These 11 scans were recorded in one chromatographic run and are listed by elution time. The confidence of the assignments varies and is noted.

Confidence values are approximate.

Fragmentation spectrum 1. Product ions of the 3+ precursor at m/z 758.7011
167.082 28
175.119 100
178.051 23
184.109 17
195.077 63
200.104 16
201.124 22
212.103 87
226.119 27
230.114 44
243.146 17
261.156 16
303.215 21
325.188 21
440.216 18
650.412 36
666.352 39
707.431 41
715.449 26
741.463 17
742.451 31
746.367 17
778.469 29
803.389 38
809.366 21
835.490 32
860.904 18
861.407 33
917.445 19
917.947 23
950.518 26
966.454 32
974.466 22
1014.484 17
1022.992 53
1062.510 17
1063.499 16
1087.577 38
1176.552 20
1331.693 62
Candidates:
1. TQPNLDNC(cam)PFHDQPH(cam)LKR: weak
2. TQPNLDNC(cam)PFHD(cam)QPHLKR: very weak
Localization is not certain.
Explained peaks, assuming the first:
175.119	y(1)
303.215	y(2)
707.431	y(5)
835.490	y(6)
950.518	y(7)
1087.577	y(8)
1331.693	y(10)
666.352	y(10)^2
746.367	y(11)^2
803.389	y(12)^2
860.904	y(13)^2
917.445	y(14)^2
974.466	y(15)^2
1022.992	y(16)^2
230.114	b(2)
1014.484	y(16)-NH3^2
212.103	b(2)-H2O
226.119	internal-QP
325.188	internal-PNL
440.216	internal-PNLD
861.407	y(13)^2 M+1
917.947	y(14)^2 M+1

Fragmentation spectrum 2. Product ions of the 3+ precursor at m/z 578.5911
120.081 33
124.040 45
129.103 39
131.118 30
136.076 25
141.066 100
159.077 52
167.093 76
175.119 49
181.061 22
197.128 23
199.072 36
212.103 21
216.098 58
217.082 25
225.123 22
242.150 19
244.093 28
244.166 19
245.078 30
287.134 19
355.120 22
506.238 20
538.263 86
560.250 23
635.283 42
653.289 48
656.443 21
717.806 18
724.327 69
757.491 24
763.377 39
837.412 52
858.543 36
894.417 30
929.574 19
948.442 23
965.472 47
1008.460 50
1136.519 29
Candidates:
1. (cam)-GELDC(cam)HQLADSFRE: very weak
2. GELDC(cam)H(cam)QLADSFRE: very weak
3. GE(cam)LDC(cam)HQLADSFRE: very weak
Localization is not certain.
Explained peaks, assuming the first:
538.263	y(4)
653.289	y(5)
724.327	y(6)
837.412	y(7)
965.472	y(8)
244.093	b(2)
287.134	y(2)-NH3
635.283	y(5)-H2O
948.442	y(8)-NH3
216.098	a(2)
506.238	internal-DSFR
120.081	imm(F)

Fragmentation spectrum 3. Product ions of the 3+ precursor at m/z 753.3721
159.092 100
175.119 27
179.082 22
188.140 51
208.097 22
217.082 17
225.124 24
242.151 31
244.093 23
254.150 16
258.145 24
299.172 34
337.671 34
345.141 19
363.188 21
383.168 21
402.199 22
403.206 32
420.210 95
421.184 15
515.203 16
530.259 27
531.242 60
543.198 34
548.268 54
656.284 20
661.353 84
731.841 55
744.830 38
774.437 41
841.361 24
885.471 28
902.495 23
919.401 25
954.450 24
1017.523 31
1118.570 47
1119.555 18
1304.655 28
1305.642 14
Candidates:
1. LQSGTH(cam)C(cam)LWTDQLLQGSEK: weak
2. (cam)-LQSGTHC(cam)LWTDQLLQGSEK: very weak
Localization is not certain.
Explained peaks, assuming the first:
363.188	y(3)
420.210	y(4)
548.268	y(5)
661.353	y(6)
774.437	y(7)
902.495	y(8)
1017.523	y(9)
1118.570	y(10)
1304.655	y(11)
242.151	b(2)
841.361	b(7)
421.184	b(7)^2
954.450	b(8)
258.145	y(2)-H2O
402.199	y(4)-H2O
530.259	y(5)-H2O
531.242	y(5)-NH3
885.471	y(8)-NH3
225.124	b(2)-NH3
217.082	internal-TD
244.093	internal-DQ
299.172	internal-LQG
345.141	internal-TDQ
159.092	imm(W)

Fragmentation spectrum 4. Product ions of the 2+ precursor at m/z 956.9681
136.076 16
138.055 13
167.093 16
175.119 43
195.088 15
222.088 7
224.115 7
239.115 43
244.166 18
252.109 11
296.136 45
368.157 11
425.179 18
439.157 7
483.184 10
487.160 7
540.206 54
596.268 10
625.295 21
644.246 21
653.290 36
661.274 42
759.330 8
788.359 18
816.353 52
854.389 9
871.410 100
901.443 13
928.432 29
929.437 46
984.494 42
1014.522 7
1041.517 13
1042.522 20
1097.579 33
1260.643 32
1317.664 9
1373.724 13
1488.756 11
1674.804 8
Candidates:
1. THE(cam)DLYIIPIPNC(cam)DR: weak
2. (cam)-THEDLYIIPIPNC(cam)DR: very weak
Localization is not certain.
Explained peaks, assuming the first:
175.119	y(1)
661.274	y(5)
871.410	y(7)
984.494	y(8)
1097.579	y(9)
1260.643	y(10)
1373.724	y(11)
1488.756	y(12)
239.115	b(2)
425.179	b(3)
540.206	b(4)
653.290	b(5)
816.353	b(6)
929.437	b(7)
1042.522	b(8)
644.246	y(5)-NH3
854.389	y(7)-NH3
625.295	a(5)
788.359	a(6)
901.443	a(7)
1014.522	a(8)
439.157	internal-HE(cam)D
487.160	internal-PNC(cam)D
136.076	imm(Y)

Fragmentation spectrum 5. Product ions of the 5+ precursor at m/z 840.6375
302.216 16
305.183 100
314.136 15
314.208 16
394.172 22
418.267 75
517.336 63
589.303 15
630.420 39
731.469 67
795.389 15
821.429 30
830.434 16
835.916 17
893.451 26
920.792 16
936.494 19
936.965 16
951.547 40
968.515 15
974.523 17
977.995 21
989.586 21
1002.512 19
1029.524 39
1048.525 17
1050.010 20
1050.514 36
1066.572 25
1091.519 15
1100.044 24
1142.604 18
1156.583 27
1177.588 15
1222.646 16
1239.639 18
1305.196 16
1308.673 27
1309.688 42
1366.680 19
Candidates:
1. SGPSTPHVNFLLDSHPVSPEVIVEHTLNQN(deam)GYTLVITGK with an M+1 precursor: strong
Explained peaks:
305.183	y(3)
418.267	y(4)
517.336	y(5)
630.420	y(6)
731.469	y(7)
951.547	y(9)
1066.572	y(10)
1308.673	y(12)
830.434	y(15)^2
1305.196	y(24)^2
795.389	b(15)^2
893.451	b(17)^2
936.965	b(18)^2
1050.010	b(20)^2
1156.583	b(32)^3
589.303	y(11)-NH3^2
821.429	y(15)-H2O^2
314.136	internal-SPE
314.208	internal-TLV
1050.514	b(20)^2 M+1

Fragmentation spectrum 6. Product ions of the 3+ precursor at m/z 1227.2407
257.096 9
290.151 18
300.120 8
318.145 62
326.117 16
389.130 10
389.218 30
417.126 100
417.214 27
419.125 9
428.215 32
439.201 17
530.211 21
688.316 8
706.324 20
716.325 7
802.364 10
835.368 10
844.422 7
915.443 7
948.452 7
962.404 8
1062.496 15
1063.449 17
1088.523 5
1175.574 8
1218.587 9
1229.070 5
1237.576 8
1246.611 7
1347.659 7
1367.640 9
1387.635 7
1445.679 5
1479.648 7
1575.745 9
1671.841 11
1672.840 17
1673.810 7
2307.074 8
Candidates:
1. C(pyrocam)LC(cam)LPGYVPSDKPNYC(cam)TPLNTALNLEKDSDLE: weak
Explained peaks:
706.324	y(6)
835.368	y(7)
948.452	y(8)
1062.496	y(9)
1175.574	y(10)
1246.611	y(11)
1347.659	y(12)
1671.841	y(15)
2307.074	y(20)
1367.640	y(24)^2
1575.745	y(28)^2
1088.523	y(29)^3
257.096	b(2)
417.126	b(3)
530.211	b(4)
688.316	y(6)-H2O
389.130	a(3)
300.120	internal-PSD
318.145	internal-PGY
417.214	internal-PGYV
428.215	internal-PSDK
1672.840	y(15) M+1

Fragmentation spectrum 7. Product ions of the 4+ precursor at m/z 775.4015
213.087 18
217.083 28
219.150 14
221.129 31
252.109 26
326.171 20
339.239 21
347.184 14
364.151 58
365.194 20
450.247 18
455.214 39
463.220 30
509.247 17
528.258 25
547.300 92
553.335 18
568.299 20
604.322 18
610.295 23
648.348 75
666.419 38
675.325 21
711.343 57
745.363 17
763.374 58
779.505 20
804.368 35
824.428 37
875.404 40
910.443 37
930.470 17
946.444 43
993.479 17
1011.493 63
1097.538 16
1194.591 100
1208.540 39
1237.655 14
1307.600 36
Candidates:
1. HNLYFEAAFDVPLKVDLITFDTPFAGR with an M+2 precursor: very strong
Explained peaks:
450.247	y(4)
547.300	y(5)
648.348	y(6)
763.374	y(7)
910.443	y(8)
1011.493	y(9)
1237.655	y(11)
252.109	b(2)
365.194	b(3)
528.258	b(4)
675.325	b(5)
804.368	b(6)
875.404	b(7)
946.444	b(8)
1208.540	b(10)
1307.600	b(11)
930.470	b(16)^2
745.363	y(7)-H2O
993.479	y(9)-H2O
347.184	b(3)-H2O
217.083	internal-DT
339.239	internal-PLK
364.151	internal-TFD
553.335	internal-PLKVD
666.419	internal-PLKVDL

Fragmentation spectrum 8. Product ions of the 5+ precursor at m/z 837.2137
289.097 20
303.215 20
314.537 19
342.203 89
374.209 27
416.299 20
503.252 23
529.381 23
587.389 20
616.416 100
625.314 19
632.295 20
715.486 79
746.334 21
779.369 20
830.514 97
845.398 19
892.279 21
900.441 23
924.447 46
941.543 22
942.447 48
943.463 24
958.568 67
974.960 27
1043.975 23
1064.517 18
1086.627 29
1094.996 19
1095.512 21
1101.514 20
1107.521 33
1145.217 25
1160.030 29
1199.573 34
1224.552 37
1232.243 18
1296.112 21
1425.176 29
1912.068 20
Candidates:
1. DILFPYIEENVKEYLQTHWEEEEC(cam)QQDVSLLRK with an M+1 precursor: strong
Explained peaks:
303.215	y(2)
416.299	y(3)
529.381	y(4)
616.416	y(5)
715.486	y(6)
830.514	y(7)
958.568	y(8)
1086.627	y(9)
974.960	y(15)^2
1296.112	y(20)^2
342.203	b(3)
941.543	y(8)-NH3
289.097	internal-C(cam)Q
374.209	internal-PYI
503.252	internal-PYIE
632.295	internal-PYIEE
746.334	internal-PYIEEN

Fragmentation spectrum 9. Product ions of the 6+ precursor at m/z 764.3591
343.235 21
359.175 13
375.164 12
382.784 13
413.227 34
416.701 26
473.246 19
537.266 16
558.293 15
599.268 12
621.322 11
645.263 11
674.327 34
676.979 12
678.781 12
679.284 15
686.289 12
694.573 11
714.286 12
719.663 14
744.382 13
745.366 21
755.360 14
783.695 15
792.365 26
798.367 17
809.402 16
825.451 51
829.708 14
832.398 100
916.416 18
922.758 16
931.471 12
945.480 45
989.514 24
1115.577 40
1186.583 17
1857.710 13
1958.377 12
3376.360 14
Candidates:
1. RAAPFN(deam)NWM(ox)ESAMEDLQDMFIVHTIEEIEGLISAHDQFK with an M+1 precursor: very weak
2. RAAPFNN(deam)WM(ox)ESAMEDLQDMFIVHTIEEIEGLISAHDQFK with an M+1 precursor: very weak
3. RAAPFNNWM(ox)ESAMEDLQDMFIVHTIEEIEGLISAHDQFK with an M+2 precursor: very weak
Either deamidation, or the instrument picked a heavier isotope.
Explained peaks, assuming the first:
537.266	y(4)
674.327	y(5)
745.366	y(6)
832.398	y(7)
416.701	y(7)^2
945.480	y(8)
473.246	y(8)^2
1115.577	y(10)
558.293	y(10)^2
755.360	b(7)-NH3

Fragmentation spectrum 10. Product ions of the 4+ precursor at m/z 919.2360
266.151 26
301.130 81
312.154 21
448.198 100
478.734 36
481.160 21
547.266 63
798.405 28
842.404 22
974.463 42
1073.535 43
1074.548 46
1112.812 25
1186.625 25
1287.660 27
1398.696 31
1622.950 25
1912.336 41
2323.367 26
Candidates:
1. YHFVPGTTAVLTQTVKPLTLELVEETVQAMEVE with an M+1 precursor: weak
Explained peaks:
301.130	b(2)
448.198	b(3)
547.266	b(4)
974.463	b(9)
1073.535	b(10)
1186.625	b(11)
1287.660	b(12)
478.734	b(9)-H2O^2
1398.696	b(13)-NH3
1074.548	b(10) M+1

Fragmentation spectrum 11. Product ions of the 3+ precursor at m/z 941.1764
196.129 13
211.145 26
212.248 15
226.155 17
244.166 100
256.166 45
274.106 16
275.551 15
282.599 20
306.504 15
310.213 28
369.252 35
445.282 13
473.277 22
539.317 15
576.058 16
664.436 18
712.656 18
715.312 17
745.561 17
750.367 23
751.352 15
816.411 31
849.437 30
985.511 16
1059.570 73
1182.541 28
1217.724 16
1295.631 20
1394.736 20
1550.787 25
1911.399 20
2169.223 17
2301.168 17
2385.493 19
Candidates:
1. (carb)-IVLLDESFHPLNELVPLVYVEDPK: weak
Explained peaks:
244.166	y(2)
750.367	y(6)
849.437	y(7)
1059.570	y(9)
256.166	b(2)
369.252	b(3)
1550.787	b(13)
226.155	y(2)-H2O
310.213	internal-LVP
473.277	internal-PLVY

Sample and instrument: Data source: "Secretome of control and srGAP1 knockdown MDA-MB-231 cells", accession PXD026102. In terms of species, the sample is from Homo sapiens. Conditioned medium collected after 48 h, concentrated and buffer-exchanged, then TCA/acetone precipitated, reduced, alkylated and trypsin digested, with C18 desalting; nanoLC C18 120-min gradient, Q Exactive HF, data-dependent top-20 HCD. Experimental condition: strain: MDA-MB-231; material: conditioned medium (secretome); health: breast cancer; time: 48 h conditioning. The peptides come from proteins digested with trypsin. MS instrument: Q Exactive HF.